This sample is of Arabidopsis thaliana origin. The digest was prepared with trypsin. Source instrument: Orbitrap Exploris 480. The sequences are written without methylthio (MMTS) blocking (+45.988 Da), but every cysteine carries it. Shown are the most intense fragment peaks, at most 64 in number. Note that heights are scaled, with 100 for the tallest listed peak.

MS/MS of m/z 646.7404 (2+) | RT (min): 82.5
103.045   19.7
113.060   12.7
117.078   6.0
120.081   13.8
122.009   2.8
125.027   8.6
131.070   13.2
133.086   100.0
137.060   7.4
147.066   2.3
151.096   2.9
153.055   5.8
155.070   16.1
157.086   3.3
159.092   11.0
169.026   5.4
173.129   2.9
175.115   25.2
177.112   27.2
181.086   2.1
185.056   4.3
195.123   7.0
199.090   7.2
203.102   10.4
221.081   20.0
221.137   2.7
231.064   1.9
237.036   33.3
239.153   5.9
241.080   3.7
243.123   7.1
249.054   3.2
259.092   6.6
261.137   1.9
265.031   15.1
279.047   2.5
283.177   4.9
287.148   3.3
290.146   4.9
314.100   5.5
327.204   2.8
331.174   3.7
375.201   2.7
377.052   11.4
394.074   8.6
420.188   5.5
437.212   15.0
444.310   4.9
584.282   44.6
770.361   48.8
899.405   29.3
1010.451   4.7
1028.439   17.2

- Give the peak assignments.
  770.361 = y5+ | 584.282 = y4+ | 237.036 = a2+ | 899.405 = y6+ | 1028.439 = y7+ | 265.031 = b2+ | 437.212 = y3+ | 120.081 = immonium F | 159.092 = immonium W | 394.074 = b3+ | 420.188 = y3-NH3+ | 290.146 = y2+

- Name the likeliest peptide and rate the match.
  - DCEEWFFDR, 99%